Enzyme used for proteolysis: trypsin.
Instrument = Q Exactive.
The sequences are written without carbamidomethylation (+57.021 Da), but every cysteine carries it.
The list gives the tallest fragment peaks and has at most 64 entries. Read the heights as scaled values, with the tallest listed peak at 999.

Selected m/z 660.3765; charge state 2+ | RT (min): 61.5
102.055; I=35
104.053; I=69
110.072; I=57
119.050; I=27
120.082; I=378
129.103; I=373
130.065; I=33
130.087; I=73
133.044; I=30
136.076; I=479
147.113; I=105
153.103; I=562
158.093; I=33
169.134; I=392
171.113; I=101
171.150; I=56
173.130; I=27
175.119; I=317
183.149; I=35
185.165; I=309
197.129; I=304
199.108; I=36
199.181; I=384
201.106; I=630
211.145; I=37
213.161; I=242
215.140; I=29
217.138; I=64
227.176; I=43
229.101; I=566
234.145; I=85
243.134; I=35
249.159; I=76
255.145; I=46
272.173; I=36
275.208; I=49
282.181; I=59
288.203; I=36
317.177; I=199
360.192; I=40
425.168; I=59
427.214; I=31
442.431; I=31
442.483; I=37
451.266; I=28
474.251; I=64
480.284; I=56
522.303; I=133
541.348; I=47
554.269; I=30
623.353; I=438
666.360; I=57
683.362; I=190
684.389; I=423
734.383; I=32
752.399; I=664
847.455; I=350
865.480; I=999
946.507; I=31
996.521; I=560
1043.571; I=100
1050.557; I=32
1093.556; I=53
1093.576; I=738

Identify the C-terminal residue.
Arginine (R)

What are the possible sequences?
IIPMIETAYLR (confidence 0.99)

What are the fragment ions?
y1: 175.119
y2: 288.203
y3: 451.266
y4: 522.303
y5: 623.353
y6: 752.399
y7: 865.480
y8: 996.521
y9: 1093.576
b2: 227.176
y1-NH3: 158.093
y6-H2O: 734.383
a2: 199.181
IP-CO internal: 183.149
PM-CO internal: 201.106
IP internal: 211.145
IE-CO internal: 215.140
PM internal: 229.101
IE internal: 243.134
E immonium: 102.055
M immonium: 104.053
Y immonium: 136.076

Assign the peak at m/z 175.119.
The peak at m/z 175.119 comes from y1, that is, the last residue (R), charge 1+.

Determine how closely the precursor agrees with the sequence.
The m/z calculates to 660.3732, so the error is +5.0 ppm.